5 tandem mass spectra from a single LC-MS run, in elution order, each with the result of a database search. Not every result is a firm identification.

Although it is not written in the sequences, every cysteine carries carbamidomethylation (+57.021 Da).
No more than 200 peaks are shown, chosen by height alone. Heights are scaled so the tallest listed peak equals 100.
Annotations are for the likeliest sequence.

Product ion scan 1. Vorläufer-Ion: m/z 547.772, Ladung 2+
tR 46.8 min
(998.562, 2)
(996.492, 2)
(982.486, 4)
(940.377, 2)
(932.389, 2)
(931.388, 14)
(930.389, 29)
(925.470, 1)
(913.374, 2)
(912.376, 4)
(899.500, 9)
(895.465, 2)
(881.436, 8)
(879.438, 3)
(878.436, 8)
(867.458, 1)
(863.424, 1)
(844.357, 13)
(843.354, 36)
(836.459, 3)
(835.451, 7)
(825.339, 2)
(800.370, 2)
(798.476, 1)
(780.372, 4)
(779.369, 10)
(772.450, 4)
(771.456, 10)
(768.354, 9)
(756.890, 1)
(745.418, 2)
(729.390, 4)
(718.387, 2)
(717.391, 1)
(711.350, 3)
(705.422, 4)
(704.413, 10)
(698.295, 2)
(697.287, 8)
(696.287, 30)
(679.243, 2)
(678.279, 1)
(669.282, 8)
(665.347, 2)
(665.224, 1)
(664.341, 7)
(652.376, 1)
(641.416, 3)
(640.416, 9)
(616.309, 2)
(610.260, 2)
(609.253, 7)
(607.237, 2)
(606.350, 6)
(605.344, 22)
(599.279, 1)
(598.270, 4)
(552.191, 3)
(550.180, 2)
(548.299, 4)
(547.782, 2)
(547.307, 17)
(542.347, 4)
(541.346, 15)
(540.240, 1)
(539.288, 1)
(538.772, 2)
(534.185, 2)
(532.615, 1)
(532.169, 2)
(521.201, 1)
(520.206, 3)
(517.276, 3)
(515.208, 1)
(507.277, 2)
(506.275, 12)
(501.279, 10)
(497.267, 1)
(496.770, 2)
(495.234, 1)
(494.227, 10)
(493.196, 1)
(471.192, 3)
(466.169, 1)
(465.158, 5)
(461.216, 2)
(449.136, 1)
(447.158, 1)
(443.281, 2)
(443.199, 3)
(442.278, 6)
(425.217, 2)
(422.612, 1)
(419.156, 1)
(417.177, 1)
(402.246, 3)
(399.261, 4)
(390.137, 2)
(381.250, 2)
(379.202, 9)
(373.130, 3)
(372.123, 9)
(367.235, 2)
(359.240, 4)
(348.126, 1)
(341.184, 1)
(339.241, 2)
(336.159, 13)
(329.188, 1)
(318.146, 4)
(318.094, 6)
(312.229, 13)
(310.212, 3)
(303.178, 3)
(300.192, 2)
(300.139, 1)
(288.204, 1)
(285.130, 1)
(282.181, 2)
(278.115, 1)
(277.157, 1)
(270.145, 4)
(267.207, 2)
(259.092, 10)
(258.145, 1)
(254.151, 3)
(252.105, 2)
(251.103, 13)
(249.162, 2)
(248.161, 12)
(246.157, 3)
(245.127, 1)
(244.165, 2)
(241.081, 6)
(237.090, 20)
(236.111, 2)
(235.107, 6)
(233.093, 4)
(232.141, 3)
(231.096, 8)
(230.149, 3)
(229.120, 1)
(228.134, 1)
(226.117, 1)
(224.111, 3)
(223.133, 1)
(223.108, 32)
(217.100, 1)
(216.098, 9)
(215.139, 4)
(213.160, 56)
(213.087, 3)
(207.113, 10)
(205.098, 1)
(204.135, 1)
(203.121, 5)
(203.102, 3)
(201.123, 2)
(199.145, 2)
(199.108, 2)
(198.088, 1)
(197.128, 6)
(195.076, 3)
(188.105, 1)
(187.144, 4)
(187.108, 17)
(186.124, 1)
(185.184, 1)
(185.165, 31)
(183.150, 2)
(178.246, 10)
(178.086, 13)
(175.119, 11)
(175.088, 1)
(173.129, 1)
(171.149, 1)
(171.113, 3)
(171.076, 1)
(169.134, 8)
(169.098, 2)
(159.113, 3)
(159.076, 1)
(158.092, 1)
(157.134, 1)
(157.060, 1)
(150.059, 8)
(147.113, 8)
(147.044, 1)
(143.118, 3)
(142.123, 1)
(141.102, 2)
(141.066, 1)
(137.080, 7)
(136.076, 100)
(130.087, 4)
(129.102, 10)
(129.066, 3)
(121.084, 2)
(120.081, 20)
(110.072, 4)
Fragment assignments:
- 158.092: y1-NH3
- 175.119: y1
- 231.096: a2
- 241.081: b2-H2O
- 245.127: y4-NH3++
- 246.157: y2
- 259.092: b2
- 303.178: y5++
- 359.240: y3
- 372.123: b3-H2O
- 373.130: b3-H2O isotope
- 390.137: b3
- 442.278: y4-CH4SO
- 443.281: y4-CH4SO isotope
- 471.192: b4-H2O
- 506.275: y4
- 507.277: y4 isotope
- 541.346: y5-CH4SO
- 542.347: y5-CH4SO isotope
- 605.344: y5
- 606.350: y5 isotope
- 640.416: y6-CH4SO
- 641.416: y6-CH4SO isotope
- 704.413: y6
- 705.422: y6 isotope
- 771.456: y7-CH4SO
- 835.451: y7
- 836.459: y7 isotope
Potential peptides:
#1 EEMVVM(+15.99)LAR at M+1 (prob. 90%)
Calculated monoisotopic mass: 1092.5308 Da | Share of listed intensity explained: 16% | Source protein: SLH domain-containing protein (Moth_2341, Q2RG12) | Taxon: Moorella thermoacetica

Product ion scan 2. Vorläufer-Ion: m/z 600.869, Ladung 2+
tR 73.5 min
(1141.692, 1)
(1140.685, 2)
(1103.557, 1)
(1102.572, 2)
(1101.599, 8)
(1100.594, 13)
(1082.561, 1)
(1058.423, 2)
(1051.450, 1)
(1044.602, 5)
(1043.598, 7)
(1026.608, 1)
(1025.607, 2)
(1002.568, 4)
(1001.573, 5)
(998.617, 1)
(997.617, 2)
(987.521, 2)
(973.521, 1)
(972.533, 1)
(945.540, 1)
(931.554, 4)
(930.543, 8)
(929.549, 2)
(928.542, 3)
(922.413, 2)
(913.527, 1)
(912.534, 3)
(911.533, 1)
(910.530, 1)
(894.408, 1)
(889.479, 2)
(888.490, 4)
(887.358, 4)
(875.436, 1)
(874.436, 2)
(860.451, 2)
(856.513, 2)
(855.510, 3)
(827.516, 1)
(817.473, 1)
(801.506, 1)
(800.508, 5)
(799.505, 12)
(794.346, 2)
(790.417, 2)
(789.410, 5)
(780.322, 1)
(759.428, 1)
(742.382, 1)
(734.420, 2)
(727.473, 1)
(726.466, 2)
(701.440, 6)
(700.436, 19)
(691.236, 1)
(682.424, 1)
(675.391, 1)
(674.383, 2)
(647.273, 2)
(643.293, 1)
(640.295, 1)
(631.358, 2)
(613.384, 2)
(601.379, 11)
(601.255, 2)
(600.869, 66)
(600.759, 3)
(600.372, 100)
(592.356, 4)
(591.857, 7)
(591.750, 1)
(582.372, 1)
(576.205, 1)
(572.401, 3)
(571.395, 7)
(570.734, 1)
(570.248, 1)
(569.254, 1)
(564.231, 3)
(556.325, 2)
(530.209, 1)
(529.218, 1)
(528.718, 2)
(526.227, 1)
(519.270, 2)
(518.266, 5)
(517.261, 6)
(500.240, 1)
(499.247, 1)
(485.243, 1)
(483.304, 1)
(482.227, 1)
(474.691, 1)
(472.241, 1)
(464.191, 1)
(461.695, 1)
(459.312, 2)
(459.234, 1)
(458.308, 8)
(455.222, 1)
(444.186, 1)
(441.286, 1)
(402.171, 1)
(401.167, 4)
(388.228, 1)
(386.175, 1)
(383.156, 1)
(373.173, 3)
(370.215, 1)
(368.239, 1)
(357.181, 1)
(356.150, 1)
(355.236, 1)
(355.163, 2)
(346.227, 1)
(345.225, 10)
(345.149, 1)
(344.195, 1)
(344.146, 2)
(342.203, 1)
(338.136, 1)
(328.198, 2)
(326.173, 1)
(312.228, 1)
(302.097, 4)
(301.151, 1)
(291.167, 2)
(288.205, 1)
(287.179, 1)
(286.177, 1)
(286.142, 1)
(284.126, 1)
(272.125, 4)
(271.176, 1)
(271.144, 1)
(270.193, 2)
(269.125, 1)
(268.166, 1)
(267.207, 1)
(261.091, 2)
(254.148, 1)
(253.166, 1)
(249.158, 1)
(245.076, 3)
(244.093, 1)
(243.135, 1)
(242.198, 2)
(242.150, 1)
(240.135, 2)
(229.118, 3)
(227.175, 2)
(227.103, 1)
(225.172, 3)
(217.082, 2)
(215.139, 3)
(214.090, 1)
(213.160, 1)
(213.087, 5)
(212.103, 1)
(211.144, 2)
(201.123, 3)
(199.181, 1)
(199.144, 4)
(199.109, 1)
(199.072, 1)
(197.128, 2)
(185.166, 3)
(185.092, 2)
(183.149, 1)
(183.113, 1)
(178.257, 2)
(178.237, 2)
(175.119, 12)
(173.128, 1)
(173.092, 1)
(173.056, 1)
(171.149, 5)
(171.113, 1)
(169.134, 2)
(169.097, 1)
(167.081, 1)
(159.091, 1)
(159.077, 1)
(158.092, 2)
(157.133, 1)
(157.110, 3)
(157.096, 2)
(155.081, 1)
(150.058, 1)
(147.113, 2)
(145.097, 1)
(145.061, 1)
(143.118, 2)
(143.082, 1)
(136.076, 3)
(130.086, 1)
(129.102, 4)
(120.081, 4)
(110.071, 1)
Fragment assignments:
- 120.081: imm. F
- 157.110: y1-H2O
- 158.092: y1-NH3
- 175.119: y1
- 242.198: a2
- 253.166: b2-NH3
- 270.193: b2
- 271.176: y2-NH3
- 288.205: y2
- 328.198: y3-NH3
- 344.195: internal-PVF
- 345.225: y3
- 346.227: y3 isotope
- 591.857: p-NH3++
- 592.356: p-NH3++ isotope
- 600.372: p++
- 600.869: p++ isotope
- 613.384: b5
- 726.466: b6
- 727.473: b6 isotope
- 734.420: y6
- 827.516: a7
- 855.510: b7
- 856.513: b7 isotope
- 912.534: b8
- 930.543: y8
- 931.554: y8 isotope
- 997.617: a9
- 998.617: a9 isotope
- 1025.607: b9
- 1026.608: b9 isotope
Potential peptides:
#1 RLPVFLEGLR at M+1 (prob. 99%)
Calculated monoisotopic mass: 1198.7186 Da | Share of listed intensity explained: 41%

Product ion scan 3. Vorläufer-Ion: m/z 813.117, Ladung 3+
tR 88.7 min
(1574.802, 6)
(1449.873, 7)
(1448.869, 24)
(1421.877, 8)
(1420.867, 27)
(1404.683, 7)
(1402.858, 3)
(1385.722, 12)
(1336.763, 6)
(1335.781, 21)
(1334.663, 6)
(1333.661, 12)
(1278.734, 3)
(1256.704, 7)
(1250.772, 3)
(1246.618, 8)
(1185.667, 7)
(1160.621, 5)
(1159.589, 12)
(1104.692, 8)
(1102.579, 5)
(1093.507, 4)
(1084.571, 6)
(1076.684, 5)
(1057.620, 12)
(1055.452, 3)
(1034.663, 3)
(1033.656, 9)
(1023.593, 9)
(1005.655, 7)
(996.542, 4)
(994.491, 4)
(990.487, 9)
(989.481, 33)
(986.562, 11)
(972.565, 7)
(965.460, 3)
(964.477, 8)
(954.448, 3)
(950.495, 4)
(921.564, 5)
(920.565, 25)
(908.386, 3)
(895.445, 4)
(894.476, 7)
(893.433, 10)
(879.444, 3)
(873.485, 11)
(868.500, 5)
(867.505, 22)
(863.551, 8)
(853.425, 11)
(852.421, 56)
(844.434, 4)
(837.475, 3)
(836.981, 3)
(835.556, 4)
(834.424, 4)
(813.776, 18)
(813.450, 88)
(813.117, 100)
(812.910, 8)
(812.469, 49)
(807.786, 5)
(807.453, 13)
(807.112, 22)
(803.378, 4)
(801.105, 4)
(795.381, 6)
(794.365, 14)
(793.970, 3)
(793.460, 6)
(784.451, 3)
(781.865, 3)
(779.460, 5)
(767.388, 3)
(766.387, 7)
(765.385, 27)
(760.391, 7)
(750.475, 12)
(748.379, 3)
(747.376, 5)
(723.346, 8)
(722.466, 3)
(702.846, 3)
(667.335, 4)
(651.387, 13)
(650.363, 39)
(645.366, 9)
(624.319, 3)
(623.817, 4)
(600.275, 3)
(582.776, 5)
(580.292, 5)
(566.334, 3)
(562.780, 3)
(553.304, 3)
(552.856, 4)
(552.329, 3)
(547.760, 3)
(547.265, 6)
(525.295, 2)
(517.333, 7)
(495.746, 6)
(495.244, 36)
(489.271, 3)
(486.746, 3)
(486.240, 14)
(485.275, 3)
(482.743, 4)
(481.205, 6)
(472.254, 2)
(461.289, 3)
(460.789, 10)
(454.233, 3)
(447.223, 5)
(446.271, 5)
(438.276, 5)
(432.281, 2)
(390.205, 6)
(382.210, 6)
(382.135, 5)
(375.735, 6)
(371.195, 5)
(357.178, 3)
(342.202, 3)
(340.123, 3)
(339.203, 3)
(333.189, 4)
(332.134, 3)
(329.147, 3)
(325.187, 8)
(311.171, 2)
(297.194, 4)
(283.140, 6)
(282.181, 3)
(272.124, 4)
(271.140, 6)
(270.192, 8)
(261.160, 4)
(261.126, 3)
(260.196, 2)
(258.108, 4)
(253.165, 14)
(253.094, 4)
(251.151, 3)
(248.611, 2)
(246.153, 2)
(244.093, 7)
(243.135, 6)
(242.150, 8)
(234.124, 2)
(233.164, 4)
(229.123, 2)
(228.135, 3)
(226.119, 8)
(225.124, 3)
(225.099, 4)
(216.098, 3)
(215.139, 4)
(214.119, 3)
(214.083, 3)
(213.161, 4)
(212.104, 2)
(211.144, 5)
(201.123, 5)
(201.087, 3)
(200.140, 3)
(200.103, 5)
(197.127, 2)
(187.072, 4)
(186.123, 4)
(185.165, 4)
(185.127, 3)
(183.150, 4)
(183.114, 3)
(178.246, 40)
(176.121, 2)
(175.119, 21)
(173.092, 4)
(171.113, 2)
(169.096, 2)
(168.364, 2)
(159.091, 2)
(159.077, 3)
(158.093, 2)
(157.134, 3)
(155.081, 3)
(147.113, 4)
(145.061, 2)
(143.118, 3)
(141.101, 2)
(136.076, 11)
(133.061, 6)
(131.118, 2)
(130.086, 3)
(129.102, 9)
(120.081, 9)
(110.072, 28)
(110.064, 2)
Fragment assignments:
- 110.072: imm. H
- 120.081: imm. F
- 143.118: internal-LG-CO
- 145.061: internal-SG
- 155.081: internal-PG
- 157.134: internal-LA-CO
- 158.093: y1-NH3
- 159.077: internal-AS
- 171.113: internal-LG
- 175.119: y1
- 176.121: y1 isotope
- 183.114: internal-SL-H2O
- 185.127: internal-LA
- 185.165: internal-VL-CO
- 200.140: internal-QV-CO
- 201.123: internal-SL
- 213.161: internal-VL
- 225.099: internal-HS
- 228.135: internal-QV
- 242.150: internal-GLA
- 246.153: y2
- 251.151: internal-LH
- 253.165: b2-NH3
- 270.192: b2
- 283.140: internal-PGQ
- 340.123: internal-HSN(+0.98)
- 375.735: b7++
- 382.210: internal-PGQV
- 432.281: b8++
- 446.271: y4
- 460.789: b9++
- 461.289: b9++ isotope
- 486.240: y9-H2O++
- 486.746: y9-H2O++ isotope
- 495.244: y9++
- 495.746: y9++ isotope
- 517.333: b10++
- 552.329: b5
- 552.856: b11++
- 580.292: y11++
- 623.817: y12++
- 624.319: y12++ isotope
- 650.363: y6
- 651.387: b6
- 667.335: y13++
- 702.846: y14++
- 722.466: a7
- 747.376: y7-H2O
- 748.379: y7-H2O isotope
- 750.475: b7
- 765.385: y7
- 766.387: y7 isotope
- 767.388: y7 2nd isotope
- 784.451: b16-H2O++
- 793.460: b16++
- 807.112: p-H2O+++
- 807.453: p-H2O+++ isotope
- 807.786: p-H2O+++ 2nd isotope
- 813.117: p+++
- 813.450: p+++ isotope
- 834.424: y8-H2O
- 835.556: a8
- 836.981: b17++
- 837.475: b17++ isotope
- 844.434: y17++
- 852.421: y8
- 853.425: y8 isotope
- 863.551: b8
- 894.476: b18++
- 920.565: b9
- 921.564: b9 isotope
- 989.481: y9
- 990.487: y9 isotope
- 996.542: b20++
- 1005.655: a10
- 1033.656: b10
- 1034.663: b10 isotope
- 1084.571: y22++
- 1102.579: y10
- 1104.692: b11
- 1159.589: y11
- 1246.618: y12
- 1278.734: b13
- 1333.661: y13
- 1334.663: y13 isotope
- 1335.781: b14
- 1404.683: y14
- 1420.867: a15
- 1421.877: a15 isotope
- 1448.869: b15
- 1449.873: b15 isotope
- 1574.802: y16
Potential peptides:
#1 IRPGQVVLGLASSGLHSN(+0.98)GFSLAR (prob. 99%)
Calculated monoisotopic mass: 2436.3237 Da | Share of listed intensity explained: 61%

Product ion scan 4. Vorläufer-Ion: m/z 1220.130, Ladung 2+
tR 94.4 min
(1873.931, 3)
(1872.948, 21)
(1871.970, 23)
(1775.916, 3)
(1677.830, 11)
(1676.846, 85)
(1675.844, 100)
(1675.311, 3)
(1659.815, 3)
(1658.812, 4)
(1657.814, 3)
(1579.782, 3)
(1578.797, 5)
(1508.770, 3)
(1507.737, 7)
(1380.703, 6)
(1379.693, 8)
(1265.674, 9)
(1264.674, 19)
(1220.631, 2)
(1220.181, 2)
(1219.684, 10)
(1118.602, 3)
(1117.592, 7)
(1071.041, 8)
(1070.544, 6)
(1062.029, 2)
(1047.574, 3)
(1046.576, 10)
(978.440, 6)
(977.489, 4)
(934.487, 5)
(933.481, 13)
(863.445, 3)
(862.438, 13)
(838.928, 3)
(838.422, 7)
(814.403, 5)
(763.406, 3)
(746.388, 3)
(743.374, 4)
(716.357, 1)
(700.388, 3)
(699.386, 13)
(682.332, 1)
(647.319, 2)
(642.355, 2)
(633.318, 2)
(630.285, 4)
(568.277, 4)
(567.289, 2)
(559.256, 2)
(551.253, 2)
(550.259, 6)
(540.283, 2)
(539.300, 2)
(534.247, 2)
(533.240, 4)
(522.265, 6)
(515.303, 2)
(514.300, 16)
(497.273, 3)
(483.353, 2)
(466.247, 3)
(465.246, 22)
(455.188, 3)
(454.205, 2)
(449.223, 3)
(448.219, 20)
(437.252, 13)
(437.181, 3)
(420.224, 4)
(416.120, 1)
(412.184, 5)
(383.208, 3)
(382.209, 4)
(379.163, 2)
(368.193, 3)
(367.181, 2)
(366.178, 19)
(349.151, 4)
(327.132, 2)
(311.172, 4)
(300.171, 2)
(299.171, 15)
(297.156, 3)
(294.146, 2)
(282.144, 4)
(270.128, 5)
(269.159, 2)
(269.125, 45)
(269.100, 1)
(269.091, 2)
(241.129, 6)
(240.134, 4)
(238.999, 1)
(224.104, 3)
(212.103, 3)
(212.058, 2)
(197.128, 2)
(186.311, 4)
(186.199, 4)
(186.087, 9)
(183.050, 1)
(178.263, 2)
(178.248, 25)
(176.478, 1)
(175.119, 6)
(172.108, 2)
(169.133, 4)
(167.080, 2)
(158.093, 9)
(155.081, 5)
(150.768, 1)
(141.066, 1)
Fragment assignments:
- 155.081: internal-PG
- 158.093: a2
- 169.133: internal-PV-CO
- 175.119: y1
- 186.087: b2
- 197.128: internal-PV
- 212.103: internal-NP
- 269.125: internal-PGN
- 270.128: internal-PGN isotope
- 282.144: b3-NH3
- 297.156: internal-PAQ
- 299.171: b3
- 300.171: b3 isotope
- 311.172: internal-NPV
- 349.151: internal-YGQ
- 366.178: internal-PGNP
- 367.181: internal-PGNP isotope
- 368.193: internal-GNPV
- 382.209: internal-LPGN
- 412.184: internal-PAQD
- 465.246: internal-PGNPV
- 466.247: internal-PGNPV isotope
- 497.273: y4-NH3
- 514.300: y4
- 515.303: y4 isotope
- 550.259: b6-NH3
- 567.289: b6
- 630.285: internal-PAQDFA
- 642.355: y5
- 647.319: b7-NH3
- 699.386: y6
- 700.388: y6 isotope
- 746.388: b8-NH3
- 763.406: b8
- 838.422: y15++
- 838.928: y15++ isotope
- 862.438: y7
- 863.445: y7 isotope
- 933.481: y8
- 934.487: y8 isotope
- 1046.576: y9
- 1047.574: y9 isotope
- 1062.029: y20-NH3++
- 1070.544: y20++
- 1071.041: y20++ isotope
- 1117.592: y10
- 1118.602: y10 isotope
- 1264.674: y11
- 1265.674: y11 isotope
- 1379.693: y12
- 1380.703: y12 isotope
- 1507.737: y13
- 1578.797: y14
- 1657.814: y15-H2O
- 1658.812: y15-NH3
- 1659.815: y15-NH3 isotope
- 1675.844: y15
- 1676.846: y15 isotope
- 1871.970: y17
Potential peptides:
#1 NALPGNPVPAQDFALAYGQPLER at M+1 (prob. 99%)
Calculated monoisotopic mass: 2437.2390 Da | Share of listed intensity explained: 72%

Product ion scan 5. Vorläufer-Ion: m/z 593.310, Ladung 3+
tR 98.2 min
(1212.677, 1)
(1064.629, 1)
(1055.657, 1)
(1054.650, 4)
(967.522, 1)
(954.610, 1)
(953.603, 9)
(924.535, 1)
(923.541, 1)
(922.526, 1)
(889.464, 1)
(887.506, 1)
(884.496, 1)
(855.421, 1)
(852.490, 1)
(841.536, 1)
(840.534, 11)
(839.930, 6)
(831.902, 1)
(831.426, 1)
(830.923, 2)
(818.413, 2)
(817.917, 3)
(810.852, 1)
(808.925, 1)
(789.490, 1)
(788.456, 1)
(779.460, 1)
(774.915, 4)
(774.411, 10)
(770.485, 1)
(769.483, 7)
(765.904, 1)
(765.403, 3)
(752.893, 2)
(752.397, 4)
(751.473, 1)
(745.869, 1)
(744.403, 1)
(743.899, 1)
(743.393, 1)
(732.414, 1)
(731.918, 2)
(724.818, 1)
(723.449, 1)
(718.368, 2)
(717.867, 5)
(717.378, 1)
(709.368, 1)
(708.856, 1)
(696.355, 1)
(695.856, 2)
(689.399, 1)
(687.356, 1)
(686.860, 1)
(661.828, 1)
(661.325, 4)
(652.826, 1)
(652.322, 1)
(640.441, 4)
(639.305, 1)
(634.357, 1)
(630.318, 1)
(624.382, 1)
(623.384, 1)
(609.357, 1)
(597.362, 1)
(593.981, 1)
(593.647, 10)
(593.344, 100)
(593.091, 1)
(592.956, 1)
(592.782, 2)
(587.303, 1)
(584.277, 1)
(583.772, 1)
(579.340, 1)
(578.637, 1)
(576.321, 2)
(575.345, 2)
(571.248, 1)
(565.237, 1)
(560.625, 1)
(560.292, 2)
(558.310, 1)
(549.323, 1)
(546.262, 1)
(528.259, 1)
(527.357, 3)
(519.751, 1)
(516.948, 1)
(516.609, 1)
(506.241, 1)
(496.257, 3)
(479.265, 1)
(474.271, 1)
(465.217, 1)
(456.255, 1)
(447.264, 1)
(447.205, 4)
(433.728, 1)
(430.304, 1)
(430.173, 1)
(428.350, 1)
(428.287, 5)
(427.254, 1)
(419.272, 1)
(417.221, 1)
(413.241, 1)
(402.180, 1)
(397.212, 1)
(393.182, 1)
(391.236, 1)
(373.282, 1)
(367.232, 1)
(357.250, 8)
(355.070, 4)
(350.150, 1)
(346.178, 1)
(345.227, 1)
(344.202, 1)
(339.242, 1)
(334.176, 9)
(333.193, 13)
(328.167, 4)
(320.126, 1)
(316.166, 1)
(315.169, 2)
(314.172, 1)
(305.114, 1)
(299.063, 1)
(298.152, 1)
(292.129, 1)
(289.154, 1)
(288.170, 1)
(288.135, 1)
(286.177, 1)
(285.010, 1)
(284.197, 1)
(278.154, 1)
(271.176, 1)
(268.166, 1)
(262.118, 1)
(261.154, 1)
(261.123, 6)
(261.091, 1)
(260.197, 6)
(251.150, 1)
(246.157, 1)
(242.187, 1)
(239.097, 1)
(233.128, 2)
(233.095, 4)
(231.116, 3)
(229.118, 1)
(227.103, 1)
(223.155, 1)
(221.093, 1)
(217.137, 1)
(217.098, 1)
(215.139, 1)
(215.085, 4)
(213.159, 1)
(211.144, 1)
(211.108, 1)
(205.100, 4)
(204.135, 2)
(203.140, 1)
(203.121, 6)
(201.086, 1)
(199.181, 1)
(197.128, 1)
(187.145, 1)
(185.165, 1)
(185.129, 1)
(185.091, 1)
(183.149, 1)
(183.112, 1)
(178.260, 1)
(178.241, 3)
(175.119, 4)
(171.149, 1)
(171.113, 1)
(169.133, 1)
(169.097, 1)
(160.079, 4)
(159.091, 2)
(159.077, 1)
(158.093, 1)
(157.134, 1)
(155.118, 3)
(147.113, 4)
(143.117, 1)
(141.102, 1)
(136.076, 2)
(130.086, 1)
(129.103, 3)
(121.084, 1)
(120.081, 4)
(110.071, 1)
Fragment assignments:
- 158.093: y1-NH3
- 175.119: y1
- 203.121: a2
- 231.116: b2
- 271.176: y2-NH3
- 344.202: b3
- 345.227: y3
- 456.255: y4-H2O
- 474.271: y4
- 516.609: y15+++
- 516.948: y15+++ isotope
- 560.292: y16+++
- 560.625: y16+++ isotope
- 587.303: p-H2O+++
- 652.322: y13-H2O++
- 652.826: y13-H2O++ isotope
- 661.325: y13++
- 661.828: y13++ isotope
- 708.856: y14-H2O++
- 717.867: y14++
- 718.368: y14++ isotope
- 765.403: y15-H2O++
- 765.904: y15-H2O++ isotope
- 774.411: y15++
- 774.915: y15++ isotope
- 830.923: y16-H2O++
- 831.426: y16-H2O++ isotope
- 839.930: y16++
- 889.464: p++
Potential peptides:
#1 VMLLGIAGTAPLEEGIR + a calcium ion in place of two protons (+37.947 Da) (site open) (prob. 35%)

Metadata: Sampled organism(s): Moorella thermoacetica ATCC 39073. Sample conditions: strain: ATCC 39073. Digestion of the proteins employed trypsin. Note that the data were acquired on Orbitrap Fusion Lumos with HCD fragmentation.